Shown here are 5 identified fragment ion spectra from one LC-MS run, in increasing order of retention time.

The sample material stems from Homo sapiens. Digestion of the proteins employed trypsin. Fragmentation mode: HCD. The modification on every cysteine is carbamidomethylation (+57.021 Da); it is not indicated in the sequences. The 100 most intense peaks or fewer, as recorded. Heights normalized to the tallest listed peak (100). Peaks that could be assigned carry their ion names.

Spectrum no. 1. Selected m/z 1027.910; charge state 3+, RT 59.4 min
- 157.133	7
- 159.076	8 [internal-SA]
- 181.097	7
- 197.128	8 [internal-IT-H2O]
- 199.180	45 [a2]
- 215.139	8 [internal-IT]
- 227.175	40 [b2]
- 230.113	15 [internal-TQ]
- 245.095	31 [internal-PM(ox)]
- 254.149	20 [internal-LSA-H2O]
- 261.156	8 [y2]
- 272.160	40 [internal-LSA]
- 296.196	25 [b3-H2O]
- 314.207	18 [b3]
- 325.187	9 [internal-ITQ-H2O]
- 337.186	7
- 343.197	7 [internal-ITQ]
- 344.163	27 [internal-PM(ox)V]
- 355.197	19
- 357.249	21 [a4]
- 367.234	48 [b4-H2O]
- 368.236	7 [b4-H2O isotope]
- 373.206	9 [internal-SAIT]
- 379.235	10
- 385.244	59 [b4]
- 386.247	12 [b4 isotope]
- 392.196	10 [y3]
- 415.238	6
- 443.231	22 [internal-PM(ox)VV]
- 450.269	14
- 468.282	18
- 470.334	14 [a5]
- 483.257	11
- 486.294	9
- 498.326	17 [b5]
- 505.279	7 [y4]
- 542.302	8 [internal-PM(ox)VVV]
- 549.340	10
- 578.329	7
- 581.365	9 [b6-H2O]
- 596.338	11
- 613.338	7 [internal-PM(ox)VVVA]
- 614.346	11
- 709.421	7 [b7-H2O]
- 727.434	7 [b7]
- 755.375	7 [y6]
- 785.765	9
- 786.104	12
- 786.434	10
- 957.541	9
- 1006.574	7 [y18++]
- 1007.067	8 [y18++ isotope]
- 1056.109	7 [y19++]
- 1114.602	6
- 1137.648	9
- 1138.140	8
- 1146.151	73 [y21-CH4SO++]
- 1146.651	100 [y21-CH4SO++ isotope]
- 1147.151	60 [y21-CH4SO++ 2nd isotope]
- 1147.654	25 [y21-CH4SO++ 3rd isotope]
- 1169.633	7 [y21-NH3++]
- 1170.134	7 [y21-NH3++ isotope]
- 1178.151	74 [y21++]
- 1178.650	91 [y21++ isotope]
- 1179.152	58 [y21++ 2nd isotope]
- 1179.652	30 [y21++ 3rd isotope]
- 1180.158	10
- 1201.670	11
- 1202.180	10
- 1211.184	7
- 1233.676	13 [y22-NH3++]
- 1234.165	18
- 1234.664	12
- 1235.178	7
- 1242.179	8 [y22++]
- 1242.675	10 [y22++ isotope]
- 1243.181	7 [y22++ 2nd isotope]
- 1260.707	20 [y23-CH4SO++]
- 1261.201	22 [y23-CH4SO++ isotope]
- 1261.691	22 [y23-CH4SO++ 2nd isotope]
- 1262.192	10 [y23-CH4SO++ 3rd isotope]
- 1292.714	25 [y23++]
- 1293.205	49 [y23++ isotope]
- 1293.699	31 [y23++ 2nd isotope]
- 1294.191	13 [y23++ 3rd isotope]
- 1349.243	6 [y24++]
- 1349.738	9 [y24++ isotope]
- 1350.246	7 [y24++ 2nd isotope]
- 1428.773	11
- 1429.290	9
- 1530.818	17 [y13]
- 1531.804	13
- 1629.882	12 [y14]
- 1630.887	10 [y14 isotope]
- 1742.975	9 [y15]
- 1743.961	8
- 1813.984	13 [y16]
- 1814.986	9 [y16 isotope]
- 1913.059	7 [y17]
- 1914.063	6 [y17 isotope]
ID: ILSAITQPM(ox)VVVAIVGLYRTGKSYLMNK
Probability correct: 99%
Measured neutral mass: 3080.708 Da

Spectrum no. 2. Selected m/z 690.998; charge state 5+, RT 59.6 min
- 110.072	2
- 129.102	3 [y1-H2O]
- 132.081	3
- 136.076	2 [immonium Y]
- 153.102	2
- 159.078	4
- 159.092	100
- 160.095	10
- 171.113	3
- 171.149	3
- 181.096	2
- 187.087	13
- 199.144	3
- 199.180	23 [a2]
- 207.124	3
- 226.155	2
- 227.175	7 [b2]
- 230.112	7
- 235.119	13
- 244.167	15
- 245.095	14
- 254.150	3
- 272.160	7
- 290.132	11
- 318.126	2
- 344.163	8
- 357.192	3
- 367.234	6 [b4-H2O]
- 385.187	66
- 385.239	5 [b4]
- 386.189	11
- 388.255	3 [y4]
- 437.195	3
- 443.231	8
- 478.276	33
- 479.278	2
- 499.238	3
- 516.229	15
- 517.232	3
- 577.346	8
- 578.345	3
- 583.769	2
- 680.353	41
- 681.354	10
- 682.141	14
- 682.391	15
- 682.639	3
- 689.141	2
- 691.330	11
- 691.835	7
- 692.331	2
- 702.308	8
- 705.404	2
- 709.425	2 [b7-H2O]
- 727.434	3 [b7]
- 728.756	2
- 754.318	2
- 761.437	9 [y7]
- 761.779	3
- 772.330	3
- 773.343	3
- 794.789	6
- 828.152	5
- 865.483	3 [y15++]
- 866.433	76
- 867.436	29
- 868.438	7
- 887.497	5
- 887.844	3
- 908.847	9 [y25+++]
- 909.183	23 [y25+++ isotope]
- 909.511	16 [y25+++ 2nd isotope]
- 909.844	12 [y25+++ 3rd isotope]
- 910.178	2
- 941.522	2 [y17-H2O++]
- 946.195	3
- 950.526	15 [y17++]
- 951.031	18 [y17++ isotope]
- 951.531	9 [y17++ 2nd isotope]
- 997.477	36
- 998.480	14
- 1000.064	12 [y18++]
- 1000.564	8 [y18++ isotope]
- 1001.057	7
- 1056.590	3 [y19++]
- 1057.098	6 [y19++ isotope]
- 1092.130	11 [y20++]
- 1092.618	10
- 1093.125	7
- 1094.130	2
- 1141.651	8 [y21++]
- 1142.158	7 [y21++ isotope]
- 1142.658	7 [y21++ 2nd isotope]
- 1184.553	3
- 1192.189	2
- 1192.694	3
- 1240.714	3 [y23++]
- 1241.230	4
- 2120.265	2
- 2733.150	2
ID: ILSAITQPM(ox)VVVAIVGLYRTGKSYLMNKLAGK
Probability correct: 99%
Measured neutral mass: 3449.954 Da

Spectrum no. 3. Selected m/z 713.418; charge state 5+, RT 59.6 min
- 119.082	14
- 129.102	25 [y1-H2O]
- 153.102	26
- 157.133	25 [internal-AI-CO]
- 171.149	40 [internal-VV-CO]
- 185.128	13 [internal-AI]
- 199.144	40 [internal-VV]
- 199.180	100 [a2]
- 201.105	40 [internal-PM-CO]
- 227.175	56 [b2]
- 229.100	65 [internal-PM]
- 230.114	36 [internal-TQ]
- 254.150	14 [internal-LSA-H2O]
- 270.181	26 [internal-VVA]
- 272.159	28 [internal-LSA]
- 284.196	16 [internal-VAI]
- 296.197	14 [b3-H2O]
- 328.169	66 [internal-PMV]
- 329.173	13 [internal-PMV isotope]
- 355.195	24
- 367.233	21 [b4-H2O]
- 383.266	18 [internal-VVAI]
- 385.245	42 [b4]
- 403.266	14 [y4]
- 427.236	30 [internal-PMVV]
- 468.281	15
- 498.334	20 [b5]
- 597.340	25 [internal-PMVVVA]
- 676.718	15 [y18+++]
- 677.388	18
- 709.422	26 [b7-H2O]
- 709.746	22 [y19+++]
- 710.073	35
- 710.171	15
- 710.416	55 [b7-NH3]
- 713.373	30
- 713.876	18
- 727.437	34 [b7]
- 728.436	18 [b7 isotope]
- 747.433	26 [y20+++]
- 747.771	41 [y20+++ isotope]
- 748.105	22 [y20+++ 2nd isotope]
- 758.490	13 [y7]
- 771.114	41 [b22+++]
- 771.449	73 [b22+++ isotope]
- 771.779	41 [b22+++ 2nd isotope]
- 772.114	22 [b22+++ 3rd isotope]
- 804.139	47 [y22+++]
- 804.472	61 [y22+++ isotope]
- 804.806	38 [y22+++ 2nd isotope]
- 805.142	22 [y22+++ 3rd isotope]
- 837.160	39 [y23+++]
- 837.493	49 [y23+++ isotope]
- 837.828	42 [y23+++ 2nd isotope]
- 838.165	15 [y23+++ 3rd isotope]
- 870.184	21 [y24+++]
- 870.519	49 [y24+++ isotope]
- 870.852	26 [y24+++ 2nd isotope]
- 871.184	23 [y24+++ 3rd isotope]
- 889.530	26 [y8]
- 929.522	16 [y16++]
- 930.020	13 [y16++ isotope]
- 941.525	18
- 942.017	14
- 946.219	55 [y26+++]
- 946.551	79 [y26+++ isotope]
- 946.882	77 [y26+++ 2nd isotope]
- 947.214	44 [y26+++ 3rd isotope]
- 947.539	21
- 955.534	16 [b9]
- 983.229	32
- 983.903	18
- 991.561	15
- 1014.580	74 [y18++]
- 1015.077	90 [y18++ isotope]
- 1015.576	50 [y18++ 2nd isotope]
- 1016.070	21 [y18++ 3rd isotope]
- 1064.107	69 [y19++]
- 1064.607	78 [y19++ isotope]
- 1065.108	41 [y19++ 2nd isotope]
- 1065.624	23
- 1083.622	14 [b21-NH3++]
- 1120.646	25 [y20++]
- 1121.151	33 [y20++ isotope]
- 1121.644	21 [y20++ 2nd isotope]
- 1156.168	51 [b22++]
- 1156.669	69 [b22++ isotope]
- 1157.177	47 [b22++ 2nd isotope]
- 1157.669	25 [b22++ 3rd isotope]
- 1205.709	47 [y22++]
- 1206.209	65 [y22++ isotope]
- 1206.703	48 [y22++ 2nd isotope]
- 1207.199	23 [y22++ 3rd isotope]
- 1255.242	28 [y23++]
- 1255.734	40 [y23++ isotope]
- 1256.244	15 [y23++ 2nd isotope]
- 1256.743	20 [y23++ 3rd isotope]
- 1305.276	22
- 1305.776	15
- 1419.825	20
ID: ILSAITQPMVVVAIVGLYRTGKSYLMNKLAGKK
Probability correct: 99%
Measured neutral mass: 3562.054 Da

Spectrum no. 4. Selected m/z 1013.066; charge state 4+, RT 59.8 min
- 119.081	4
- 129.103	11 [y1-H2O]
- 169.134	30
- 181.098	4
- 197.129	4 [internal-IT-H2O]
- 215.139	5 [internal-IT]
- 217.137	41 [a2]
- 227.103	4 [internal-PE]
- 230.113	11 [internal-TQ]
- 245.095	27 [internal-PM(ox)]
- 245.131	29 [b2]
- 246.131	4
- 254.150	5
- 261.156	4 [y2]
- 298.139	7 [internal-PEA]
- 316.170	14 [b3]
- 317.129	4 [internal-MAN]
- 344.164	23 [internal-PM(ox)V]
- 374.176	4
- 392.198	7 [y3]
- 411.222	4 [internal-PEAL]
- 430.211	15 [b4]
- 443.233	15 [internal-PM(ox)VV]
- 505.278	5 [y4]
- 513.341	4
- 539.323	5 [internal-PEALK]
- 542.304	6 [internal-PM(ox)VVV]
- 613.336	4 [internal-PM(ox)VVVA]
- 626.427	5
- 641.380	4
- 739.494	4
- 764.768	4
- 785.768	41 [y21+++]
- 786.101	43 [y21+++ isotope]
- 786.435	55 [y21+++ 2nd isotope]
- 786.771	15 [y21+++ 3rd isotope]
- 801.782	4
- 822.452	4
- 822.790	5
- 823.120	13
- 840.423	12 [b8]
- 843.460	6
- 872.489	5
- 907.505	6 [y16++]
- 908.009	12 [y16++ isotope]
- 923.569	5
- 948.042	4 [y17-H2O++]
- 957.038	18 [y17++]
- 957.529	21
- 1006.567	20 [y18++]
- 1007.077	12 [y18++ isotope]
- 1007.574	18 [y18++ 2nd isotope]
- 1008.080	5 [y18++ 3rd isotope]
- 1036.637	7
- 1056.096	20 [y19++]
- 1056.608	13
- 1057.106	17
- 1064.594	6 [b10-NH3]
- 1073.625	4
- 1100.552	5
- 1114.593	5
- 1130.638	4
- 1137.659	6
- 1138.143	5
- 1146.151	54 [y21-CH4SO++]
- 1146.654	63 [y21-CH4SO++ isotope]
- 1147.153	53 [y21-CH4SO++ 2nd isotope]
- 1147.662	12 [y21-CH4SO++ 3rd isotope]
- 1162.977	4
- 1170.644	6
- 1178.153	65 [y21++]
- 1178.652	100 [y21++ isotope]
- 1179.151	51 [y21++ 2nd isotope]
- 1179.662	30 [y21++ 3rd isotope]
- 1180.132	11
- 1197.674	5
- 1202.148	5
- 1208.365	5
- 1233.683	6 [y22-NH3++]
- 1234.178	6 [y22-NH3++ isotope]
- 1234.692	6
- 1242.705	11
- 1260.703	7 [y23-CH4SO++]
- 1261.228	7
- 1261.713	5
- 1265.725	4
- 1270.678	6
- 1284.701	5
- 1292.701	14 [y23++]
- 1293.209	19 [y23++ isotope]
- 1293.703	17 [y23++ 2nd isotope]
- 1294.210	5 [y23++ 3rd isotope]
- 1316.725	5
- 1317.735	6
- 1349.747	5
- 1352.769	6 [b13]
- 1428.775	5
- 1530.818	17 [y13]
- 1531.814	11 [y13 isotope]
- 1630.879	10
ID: LMANPEALKILSAITQPM(ox)VVVAIVGLYRTGKSYLMNK
Probability correct: 90%
Measured neutral mass: 4048.235 Da

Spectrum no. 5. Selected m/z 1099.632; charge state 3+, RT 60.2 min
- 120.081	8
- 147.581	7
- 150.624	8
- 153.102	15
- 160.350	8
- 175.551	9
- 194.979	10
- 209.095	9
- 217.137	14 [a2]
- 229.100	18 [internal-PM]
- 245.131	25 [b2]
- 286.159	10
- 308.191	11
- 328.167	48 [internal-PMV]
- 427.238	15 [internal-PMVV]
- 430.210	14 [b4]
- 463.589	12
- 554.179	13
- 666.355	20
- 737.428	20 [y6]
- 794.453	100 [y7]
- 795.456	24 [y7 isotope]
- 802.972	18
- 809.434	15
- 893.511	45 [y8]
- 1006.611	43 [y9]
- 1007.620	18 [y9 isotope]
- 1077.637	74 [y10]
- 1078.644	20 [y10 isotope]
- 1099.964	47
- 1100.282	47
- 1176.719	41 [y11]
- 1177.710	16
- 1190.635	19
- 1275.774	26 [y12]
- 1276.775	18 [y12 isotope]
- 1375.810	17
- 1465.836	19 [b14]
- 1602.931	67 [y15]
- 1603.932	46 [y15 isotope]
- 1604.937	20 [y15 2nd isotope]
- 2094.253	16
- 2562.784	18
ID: LMANPEALKILSAITQPMVVVAIVGLYRTGK
Probability correct: 90%
Measured neutral mass: 3295.874 Da